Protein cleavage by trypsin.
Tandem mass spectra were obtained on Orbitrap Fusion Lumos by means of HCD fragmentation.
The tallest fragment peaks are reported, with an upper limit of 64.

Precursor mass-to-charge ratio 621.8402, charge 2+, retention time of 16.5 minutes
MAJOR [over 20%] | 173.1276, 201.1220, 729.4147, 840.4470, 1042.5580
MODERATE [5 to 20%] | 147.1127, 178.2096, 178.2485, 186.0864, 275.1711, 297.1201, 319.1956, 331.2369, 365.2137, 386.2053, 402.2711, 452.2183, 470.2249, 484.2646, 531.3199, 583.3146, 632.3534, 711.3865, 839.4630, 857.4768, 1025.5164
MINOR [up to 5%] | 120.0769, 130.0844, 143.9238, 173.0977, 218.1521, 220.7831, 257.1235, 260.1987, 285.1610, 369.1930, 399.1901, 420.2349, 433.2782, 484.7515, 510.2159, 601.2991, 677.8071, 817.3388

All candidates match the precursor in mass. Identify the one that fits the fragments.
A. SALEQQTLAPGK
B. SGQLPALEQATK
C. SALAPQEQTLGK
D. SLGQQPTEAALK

D
Matched b and y fragment ions: 1 for A, 4 for B, 1 for C and 12 for D.

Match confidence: almost certain, 99%
Fragment ions: y1-NH3 = 130.08; y1 = 147.11; a2 = 173.13; internal-GQ = 186.09; b2 = 201.12; internal-QQ = 257.12; y2 = 260.20; y3 = 331.24; y7++ = 365.21; b4 = 386.21; internal-PTEA = 399.19; y4 = 402.27; y8-H2O++ = 420.23; internal-PTEAA = 470.22; y9-H2O++ = 484.26; y9-NH3++ = 484.75; y5 = 531.32; internal-PTEAAL = 583.31; y6 = 632.35; y7 = 729.41; y8-H2O = 839.46; y8-NH3 = 840.45; y8 = 857.48; y10-NH3 = 1025.52; y10 = 1042.56